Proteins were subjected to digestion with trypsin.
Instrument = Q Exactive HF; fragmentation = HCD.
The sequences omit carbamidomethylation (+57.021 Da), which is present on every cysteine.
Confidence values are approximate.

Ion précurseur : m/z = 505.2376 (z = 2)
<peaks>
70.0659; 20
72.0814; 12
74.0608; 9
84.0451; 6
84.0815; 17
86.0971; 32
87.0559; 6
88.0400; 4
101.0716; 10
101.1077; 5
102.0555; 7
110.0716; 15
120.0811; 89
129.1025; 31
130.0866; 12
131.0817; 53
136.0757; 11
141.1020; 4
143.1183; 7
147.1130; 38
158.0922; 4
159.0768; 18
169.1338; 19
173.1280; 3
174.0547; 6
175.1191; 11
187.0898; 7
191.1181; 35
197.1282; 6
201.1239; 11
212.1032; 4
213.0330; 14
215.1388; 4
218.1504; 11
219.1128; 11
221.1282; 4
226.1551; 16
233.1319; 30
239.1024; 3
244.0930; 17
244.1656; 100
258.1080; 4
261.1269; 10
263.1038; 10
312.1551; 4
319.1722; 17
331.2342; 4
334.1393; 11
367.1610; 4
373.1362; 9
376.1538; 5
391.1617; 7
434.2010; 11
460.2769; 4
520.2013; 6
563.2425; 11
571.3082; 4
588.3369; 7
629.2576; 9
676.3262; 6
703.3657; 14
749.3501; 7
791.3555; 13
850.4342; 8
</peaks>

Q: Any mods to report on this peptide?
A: Yes - oxidation on M1.

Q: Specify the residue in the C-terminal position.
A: Lysine, written K.

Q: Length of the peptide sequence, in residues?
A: It has 8 residues.

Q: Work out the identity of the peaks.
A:
m/z 244.1656: y2
m/z 120.0811: F immonium
m/z 147.1130: y1
m/z 86.0971: L/I immonium
m/z 129.1025: y1-H2O
m/z 233.1319: a2
m/z 70.0659: P immonium
m/z 84.0815: K-NH3 immonium
m/z 226.1551: y2-H2O
m/z 130.0866: y1-NH3
m/z 101.0716: Q immonium
m/z 261.1269: b2
m/z 749.3501: y6
m/z 391.1617: internal DQF
m/z 84.0451: Q-NH3 immonium
m/z 197.1282: b2-CH4SO
m/z 101.1077: K immonium
m/z 376.1538: b3
m/z 312.1551: b3-CH4SO
m/z 88.0400: D immonium

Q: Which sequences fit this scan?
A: M[+15.9949]LDQFDPK (prob. 95%)

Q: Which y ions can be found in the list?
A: y1, y2 and y6.

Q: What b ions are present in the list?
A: b2 and b3.

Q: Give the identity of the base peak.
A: The annotation at m/z 244.1656 is y2, which stands for the last 2 residues (PK), charge 1+.